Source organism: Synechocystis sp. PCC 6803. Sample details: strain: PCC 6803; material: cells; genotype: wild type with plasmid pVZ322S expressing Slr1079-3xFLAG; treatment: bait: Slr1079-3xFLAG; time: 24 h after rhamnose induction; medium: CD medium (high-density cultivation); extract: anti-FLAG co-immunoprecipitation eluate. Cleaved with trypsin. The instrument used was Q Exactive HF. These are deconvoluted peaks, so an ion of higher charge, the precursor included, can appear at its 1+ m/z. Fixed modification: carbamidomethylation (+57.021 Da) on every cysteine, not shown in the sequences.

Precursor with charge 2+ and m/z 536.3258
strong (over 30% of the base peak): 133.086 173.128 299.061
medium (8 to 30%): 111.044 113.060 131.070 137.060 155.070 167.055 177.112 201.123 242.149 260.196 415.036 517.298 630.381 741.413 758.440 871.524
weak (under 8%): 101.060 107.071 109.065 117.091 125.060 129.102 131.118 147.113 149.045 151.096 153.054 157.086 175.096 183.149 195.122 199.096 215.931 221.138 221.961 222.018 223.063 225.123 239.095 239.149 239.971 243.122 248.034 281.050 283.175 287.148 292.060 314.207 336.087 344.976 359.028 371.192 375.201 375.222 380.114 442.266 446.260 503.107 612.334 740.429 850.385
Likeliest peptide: SLLQLAADLK
Certainty: secure, 99%
Mods: none | Formula: C48H86N12O15 | Mass error: +3.3 ppm | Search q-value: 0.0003 | Source protein: Ornithine carbamoyltransferase (argF, Q55497) | Protein positions: 24-33 | Protein's organism: Synechocystis sp. | Residues whose order the peaks leave open: S1-L2
Fragment annotation: y1-H2O at 129.10, y1 at 147.11, a2 at 173.13, b2 at 201.12, y2 at 260.20, b3 at 314.21, internal LAAD at 371.19, y3 at 375.22, b4 at 442.27, y4 at 446.26, y5 at 517.30, y6 at 630.38, y7-H2O at 740.43, y7-NH3 at 741.41, y7 at 758.44, y8 at 871.52